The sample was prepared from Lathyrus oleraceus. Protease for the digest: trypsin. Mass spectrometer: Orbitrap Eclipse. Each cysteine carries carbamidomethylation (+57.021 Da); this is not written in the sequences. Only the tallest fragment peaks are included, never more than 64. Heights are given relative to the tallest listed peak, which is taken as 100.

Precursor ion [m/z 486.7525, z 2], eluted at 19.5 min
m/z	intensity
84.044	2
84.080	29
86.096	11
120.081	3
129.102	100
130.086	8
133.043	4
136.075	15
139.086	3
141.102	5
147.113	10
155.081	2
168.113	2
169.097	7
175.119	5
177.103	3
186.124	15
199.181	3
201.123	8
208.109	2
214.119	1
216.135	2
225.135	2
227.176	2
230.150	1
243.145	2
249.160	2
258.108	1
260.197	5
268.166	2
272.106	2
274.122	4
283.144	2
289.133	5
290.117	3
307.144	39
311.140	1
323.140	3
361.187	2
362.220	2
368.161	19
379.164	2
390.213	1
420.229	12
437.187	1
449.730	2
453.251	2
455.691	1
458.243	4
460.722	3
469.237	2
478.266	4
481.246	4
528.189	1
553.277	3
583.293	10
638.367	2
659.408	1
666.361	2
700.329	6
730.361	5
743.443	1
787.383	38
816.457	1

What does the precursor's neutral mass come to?
(m/z − 1.00728) × 2 = 971.490 Da.

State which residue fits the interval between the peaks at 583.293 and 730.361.
Taking the difference yields 147.068, in agreement with phenylalanine (F), residue mass 147.068.

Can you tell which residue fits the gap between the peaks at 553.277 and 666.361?
Spacing 113.084 -> leucine or isoleucine (L/I), residue mass 113.084.

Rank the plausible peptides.
GKGFYICK, very strong, 99%

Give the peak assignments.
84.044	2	none
84.080	29	K-NH3 immonium
86.096	11	L/I immonium
120.081	3	F immonium
129.102	100	y1-H2O
130.086	8	y1-NH3
133.043	4	C(cam) immonium
136.075	15	Y immonium
139.086	3	none
141.102	5	none
147.113	10	y1
155.081	2	none
168.113	2	b2-H2O
169.097	7	b2-NH3
175.119	5	none
177.103	3	none
186.124	15	b2
199.181	3	none
201.123	8	none
208.109	2	none
214.119	1	none
216.135	2	none
225.135	2	b3-H2O
227.176	2	none
230.150	1	none
243.145	2	b3
249.160	2	none
258.108	1	none
260.197	5	none
268.166	2	none
272.106	2	none
274.122	4	int(IC)
283.144	2	int(FY-CO)
289.133	5	y2-H2O
290.117	3	y2-NH3
307.144	39	y2
311.140	1	int(FY)
323.140	3	none
361.187	2	none
362.220	2	a4
368.161	19	int(GFY)
379.164	2	none
390.213	1	b4
420.229	12	y3
437.187	1	int(YIC)
449.730	2	y7-NH3 2+
453.251	2	none
455.691	1	none
458.243	4	y7 2+
460.722	3	none
469.237	2	none
478.266	4	none
481.246	4	int(GFYI)
528.189	1	none
553.277	3	b5
583.293	10	y4
638.367	2	a6
659.408	1	none
666.361	2	b6
700.329	6	none
730.361	5	y5
743.443	1	none
787.383	38	y6
816.457	1	none

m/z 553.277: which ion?
You are looking at b5 at m/z 553.277, which corresponds to the first 5 residues (GKGFY), charge 1+.